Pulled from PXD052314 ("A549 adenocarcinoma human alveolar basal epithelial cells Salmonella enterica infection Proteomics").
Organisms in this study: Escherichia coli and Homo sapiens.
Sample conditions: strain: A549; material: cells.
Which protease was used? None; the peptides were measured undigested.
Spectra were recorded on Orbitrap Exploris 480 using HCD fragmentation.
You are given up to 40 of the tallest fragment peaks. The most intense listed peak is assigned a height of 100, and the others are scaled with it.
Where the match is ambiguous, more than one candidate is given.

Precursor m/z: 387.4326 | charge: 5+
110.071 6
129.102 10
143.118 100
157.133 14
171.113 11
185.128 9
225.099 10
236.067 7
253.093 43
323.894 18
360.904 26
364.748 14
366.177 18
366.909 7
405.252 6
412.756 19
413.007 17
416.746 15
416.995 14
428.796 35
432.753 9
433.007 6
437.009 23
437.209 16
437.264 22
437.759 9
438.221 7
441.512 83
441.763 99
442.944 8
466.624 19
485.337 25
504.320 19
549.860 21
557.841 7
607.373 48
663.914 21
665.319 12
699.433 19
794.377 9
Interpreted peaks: 364.75 -> y6^2; 428.80 -> y7^2 +K; 485.34 -> y8^2 +I; 323.89 -> y8^3; 549.86 -> y9^2 +E; 366.91 -> y9^3; 607.37 -> y10^2 +D; 405.25 -> y10^3; 663.91 -> y11^2 +L; 442.94 -> y11^3; 699.43 -> y12^2 +A; 466.62 -> y12^3; 504.32 -> y13^3 +L; 171.11 -> b2 +GI; 143.12 -> a2; 157.13 -> LA-CO internal; 185.13 -> LA internal; 225.10 -> DH-CO internal; 253.09 -> DH internal; 366.18 -> IDH internal; 110.07 -> imm. H
Suggested sequence: GIDHLALDEIKKRGIRV
Reliability: 99%
Mods: none
Molecular formula: C85H149N27O24
Monoisotopic mass: 1932.1269 Da
Precursor mass error: -0.1 ppm
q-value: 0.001
From protein: Glyoxylate reductase/hydroxypyruvate reductase (GRHPR, Q9UBQ7)
Residues whose order the peaks leave open: G1-I2, D3-H4, K12-V17